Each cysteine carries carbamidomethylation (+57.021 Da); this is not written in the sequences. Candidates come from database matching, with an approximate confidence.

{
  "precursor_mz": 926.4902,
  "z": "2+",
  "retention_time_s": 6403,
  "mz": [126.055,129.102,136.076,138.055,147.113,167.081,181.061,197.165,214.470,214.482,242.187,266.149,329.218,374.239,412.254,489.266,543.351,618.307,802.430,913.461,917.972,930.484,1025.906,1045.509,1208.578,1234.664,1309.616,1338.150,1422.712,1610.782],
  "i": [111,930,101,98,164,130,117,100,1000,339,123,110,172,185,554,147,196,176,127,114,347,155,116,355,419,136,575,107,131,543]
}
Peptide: KLSTLTYDQALEDNIK 99%
Modifications: none; Elemental formula: C81H134N20O29; Calculated monoisotopic mass: 1850.9626 Da; Share of listed intensity explained: 72%; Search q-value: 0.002; Termini: one end was not made by the enzyme
Matched peaks:
129.102 → y(1)-H2O
1309.616 → y(11)
412.254 → b(4)-H2O
1610.782 → y(14)
1208.578 → y(10)
1045.509 → y(9)
917.972 → precursor-NH3++
543.351 → b(5)
374.239 → y(3)
618.307 → y(5)
329.218 → b(3)
147.113 → y(1)
930.484 → y(8)
489.266 → y(4)
1234.664 → b(11)
1422.712 → y(12)
802.430 → y(7)
242.187 → b(2)
913.461 → y(8)-NH3
136.076 → Y immonium

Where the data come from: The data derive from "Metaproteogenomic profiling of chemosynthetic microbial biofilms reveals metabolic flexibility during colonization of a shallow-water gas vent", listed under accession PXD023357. Sample details: organism: microbial mat metagenome (Epsilon- and Gammaproteobacteria); material: filamentous microbial biofilm; setting: shallow-water marine gas vent, about 3 m depth; extract: total protein, Laemmli buffer and urea, in-gel trypsin digest; method: label-free nanoLC-MS/MS, C18, Q Exactive HF, data-dependent acquisition. Enzyme: trypsin.